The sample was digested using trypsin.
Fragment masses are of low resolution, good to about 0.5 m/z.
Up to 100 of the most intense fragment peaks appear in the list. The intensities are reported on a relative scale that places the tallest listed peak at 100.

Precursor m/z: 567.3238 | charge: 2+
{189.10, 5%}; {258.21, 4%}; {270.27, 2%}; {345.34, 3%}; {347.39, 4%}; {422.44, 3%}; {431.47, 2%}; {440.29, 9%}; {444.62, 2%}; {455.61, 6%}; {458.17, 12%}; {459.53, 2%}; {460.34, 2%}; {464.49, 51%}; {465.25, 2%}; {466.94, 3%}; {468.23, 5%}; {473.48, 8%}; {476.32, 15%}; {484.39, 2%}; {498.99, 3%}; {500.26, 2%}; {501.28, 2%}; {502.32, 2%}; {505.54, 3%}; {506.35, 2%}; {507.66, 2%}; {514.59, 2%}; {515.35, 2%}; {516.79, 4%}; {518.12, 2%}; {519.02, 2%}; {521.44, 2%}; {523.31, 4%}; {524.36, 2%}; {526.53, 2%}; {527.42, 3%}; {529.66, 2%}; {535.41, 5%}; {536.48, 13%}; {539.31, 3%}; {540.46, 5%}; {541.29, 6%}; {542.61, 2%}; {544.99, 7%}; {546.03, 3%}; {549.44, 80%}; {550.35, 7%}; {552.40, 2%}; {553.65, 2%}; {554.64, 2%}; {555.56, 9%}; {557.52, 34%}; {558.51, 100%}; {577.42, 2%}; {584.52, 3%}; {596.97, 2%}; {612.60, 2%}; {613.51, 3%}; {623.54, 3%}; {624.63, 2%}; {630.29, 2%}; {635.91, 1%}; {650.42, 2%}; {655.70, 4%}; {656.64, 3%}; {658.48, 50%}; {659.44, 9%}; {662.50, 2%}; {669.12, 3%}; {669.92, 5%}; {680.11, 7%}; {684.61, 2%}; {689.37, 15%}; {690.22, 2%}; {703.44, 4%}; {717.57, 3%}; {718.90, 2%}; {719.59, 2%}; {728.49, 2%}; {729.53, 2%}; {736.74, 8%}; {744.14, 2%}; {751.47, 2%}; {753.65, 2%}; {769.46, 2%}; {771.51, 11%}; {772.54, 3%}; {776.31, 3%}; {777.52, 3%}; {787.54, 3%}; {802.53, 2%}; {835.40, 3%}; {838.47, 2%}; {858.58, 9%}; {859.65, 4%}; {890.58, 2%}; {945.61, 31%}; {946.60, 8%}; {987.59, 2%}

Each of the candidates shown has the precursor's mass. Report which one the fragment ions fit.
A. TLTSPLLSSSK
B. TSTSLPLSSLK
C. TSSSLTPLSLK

C; TSSSLTPLSLK.

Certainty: 99%
Fragment ions: 189.10 b2, 258.21 b3-H2O, 347.39 y3, 458.17 b5-H2O, 464.49 y9-H2O 2+, 473.48 y9 2+, 476.32 b5, 539.31 y5-H2O, 540.46 y5-NH3, 557.52 y5, 558.51 precursor-H2O 2+, 658.48 y6, 659.44 y6 iso1, 771.51 y7, 772.54 y7 iso1, 787.54 b8, 858.58 y8, 859.65 y8 iso1, 945.61 y9, 946.60 y9 iso1, 987.59 b10